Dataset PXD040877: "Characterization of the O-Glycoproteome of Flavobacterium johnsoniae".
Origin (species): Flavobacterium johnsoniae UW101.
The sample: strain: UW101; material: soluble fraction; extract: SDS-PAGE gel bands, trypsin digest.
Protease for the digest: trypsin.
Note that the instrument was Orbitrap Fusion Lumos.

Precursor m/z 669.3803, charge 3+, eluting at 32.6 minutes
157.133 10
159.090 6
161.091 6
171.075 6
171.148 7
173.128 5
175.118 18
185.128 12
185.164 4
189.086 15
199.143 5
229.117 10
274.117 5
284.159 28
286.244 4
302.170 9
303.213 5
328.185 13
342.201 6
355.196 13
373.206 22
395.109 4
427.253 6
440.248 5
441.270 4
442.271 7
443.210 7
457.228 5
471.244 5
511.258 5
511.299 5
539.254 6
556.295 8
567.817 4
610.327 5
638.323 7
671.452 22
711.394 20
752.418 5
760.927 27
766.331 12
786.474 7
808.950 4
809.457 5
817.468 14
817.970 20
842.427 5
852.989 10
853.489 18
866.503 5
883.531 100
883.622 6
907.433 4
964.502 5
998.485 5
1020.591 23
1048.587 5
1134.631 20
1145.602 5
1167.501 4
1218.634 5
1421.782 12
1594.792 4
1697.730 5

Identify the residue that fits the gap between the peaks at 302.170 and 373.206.
Here the gap is 71.036, a match for alanine (A) with its residue mass of 71.037.

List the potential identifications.
STIAIVSSINHPDIAALKR
Estimated confidence: 99%

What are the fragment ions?
- y1, 175.118
- y2, 303.213
- y6, 671.452
- y7, 786.474
- y8, 883.531
- y8 2+, 442.271
- y9, 1020.591
- y10, 1134.631
- y10 2+, 567.817
- y13, 1421.782
- y13 2+, 711.394
- y14 2+, 760.927
- y15 2+, 817.468
- y16 2+, 852.989
- b2, 189.086
- b3, 302.170
- b4, 373.206
- y8-NH3, 866.503
- y14-NH3 2+, 752.418
- y15-NH3 2+, 808.950
- b2-H2O, 171.075
- b3-H2O, 284.159
- b4-H2O, 355.196
- a2, 161.091
- int IA-CO, 157.133
- int IA, 185.128
- int DI, 229.117
- y15-NH3 2+ M+1, 809.457
- y15 2+ M+1, 817.970
- y16 2+ M+1, 853.489

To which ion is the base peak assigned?
The ion y8 gives the peak at m/z 883.531; it corresponds to the last 8 residues (PDIAALKR), charge 1+.

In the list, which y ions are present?
y1, y2, y6, y7, y8, y9, y10, y13, y14, y15 and y16.

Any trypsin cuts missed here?
No cut occurred after K18, so the count is 1.

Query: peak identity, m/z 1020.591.
m/z 1020.591 = y9; the last 9 residues (HPDIAALKR), charge 1+.